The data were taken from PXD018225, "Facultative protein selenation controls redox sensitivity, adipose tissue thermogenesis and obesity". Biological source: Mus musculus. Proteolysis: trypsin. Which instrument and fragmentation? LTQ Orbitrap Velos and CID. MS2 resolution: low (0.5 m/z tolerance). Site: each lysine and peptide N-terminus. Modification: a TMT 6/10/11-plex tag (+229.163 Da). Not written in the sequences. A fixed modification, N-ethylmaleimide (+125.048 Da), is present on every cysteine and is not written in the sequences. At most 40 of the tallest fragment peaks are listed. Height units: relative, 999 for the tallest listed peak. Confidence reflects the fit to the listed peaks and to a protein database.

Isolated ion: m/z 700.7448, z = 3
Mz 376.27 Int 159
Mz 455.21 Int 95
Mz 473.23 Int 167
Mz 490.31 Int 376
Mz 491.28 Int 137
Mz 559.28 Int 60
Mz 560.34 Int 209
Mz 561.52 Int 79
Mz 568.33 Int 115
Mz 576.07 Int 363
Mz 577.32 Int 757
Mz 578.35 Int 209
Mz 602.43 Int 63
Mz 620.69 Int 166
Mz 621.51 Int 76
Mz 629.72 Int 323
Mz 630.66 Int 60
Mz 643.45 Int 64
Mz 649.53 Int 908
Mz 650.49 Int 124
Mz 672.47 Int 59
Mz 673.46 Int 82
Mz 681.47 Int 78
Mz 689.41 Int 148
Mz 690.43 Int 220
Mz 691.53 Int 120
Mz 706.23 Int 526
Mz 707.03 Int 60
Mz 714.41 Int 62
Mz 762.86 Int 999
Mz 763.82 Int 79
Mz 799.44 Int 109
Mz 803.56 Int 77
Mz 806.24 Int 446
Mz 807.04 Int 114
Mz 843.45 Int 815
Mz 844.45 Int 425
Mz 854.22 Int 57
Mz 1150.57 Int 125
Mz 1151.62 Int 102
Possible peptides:
- ENGIAEPPIFLLSNK (leaning, 65%)
- ENGIAEPPIFLISNK (doubtful, 35%)
The I/L forms fit the peaks equally well.
Labelled peaks for the first candidate: b12^2 at 762.86, b10^2 at 649.53, b6 at 843.45, y3 at 577.32, b11^2 at 706.23, b13^2 at 806.24, b6 13C at 844.45, y2 at 490.31, b9^2 at 576.07, y9^2 at 629.72, y4 at 690.43, y3-17 at 560.34, y3 13C at 578.35, b2 at 473.23, y1 at 376.27, y2 13C at 491.28, b9 at 1150.57, y4 13C at 691.53, b9 13C at 1151.62, b2-18 at 455.21, y4-17 at 673.46, y3-17 13C at 561.52, y5 at 803.56, b4 at 643.45, b5 at 714.41, y3-18 at 559.28, y4-18 at 672.47